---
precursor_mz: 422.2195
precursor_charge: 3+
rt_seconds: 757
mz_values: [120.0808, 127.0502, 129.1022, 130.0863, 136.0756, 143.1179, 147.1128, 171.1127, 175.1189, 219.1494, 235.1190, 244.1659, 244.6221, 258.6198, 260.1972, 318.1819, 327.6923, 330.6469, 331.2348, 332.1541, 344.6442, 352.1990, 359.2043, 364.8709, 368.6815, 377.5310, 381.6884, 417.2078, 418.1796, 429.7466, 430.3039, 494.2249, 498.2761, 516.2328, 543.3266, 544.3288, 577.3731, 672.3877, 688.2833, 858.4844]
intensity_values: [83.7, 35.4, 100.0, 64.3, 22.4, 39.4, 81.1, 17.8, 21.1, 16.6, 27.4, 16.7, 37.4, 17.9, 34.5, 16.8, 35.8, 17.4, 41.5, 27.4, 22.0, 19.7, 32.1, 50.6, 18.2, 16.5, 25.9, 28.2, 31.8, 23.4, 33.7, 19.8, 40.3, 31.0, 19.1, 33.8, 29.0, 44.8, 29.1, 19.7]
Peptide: D[Carbamidomethyl]PHSGHFVALK 50% or [Carbamidomethyl]-DPHSGHFVALK 15% or something unlisted 35%
The peaks do not settle the modification site.
Neutral mass: 1263.637 Da
Matched peaks, assuming the first: {"immonium F": 120.0808, "y1-H2O": 129.1022, "y1-NH3": 130.0863, "int(VA-CO)": 143.1179, "y1": 147.1128, "int(VA)": 171.1127, "int(PH)": 235.1190, "y2": 260.1972, "int(FVA)": 318.1819, "y3": 331.2348, "b6++": 344.6442, "y10+++": 364.8709, "b7++": 418.1796, "y8++": 429.7466, "y4": 430.3039, "b9-H2O++": 494.2249, "y9++": 498.2761, "int(PHSGH)": 516.2328, "y5": 577.3731, "b6": 688.2833, "y8": 858.4844}

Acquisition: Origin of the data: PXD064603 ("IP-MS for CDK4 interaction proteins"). Origin (species): Homo sapiens. Digest: trypsin. Acquisition: HCD on Orbitrap Fusion Lumos.